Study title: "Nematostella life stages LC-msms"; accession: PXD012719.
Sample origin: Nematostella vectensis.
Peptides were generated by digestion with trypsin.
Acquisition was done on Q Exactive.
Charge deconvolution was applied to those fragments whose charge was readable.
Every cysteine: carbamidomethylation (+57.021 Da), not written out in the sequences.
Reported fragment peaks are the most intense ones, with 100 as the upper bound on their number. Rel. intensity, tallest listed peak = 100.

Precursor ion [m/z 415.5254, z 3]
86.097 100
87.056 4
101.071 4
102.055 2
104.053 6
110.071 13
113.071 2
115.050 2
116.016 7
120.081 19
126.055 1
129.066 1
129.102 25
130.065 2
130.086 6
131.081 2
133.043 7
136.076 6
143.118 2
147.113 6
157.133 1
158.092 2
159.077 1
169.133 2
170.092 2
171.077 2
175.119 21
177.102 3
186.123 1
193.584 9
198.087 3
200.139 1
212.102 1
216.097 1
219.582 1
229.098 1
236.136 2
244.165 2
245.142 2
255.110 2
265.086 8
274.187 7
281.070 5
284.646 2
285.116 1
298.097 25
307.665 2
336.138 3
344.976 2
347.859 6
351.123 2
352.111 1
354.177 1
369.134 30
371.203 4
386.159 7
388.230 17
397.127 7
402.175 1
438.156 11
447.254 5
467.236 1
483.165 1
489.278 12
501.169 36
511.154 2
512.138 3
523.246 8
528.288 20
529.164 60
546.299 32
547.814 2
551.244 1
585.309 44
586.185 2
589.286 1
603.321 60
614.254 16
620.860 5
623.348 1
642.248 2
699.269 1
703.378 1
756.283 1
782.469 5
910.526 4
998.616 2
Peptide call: CHACIGGTNVR (99%)
PTMs: only the fixed ones | Calculated mass: 1243.5550 Da | Error: -0.5 ppm | Share of listed intensity explained: 72% | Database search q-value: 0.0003 | Protein's organism: Nematostella vectensis | Neutral mass: 1243.554 Da | Order not shown by the fragments: C1-H2
Fragment ions: {"y1": 175.119, "y2": 274.187, "y3": 388.230, "y4": 489.278, "y4++": 245.142, "y5": 546.299, "y6": 603.321, "b2": 298.097, "b3": 369.134, "b4": 529.164, "b4++": 265.086, "b5": 642.248, "b6": 699.269, "y1-NH3": 158.092, "y3-NH3": 371.203, "y4-H2O++": 236.136, "y5-H2O": 528.288, "y6-H2O": 585.309, "b3-H2O": 351.123, "b4-H2O": 511.154, "a1": 133.043, "a4": 501.169, "a5": 614.254, "int(GG)": 115.050, "int(GT-CO)": 131.081, "int(GT)": 159.077, "int(TN-H2O)": 198.087, "int(TN)": 216.097, "immonium L/I": 86.097, "immonium N": 87.056, "immonium H": 110.071}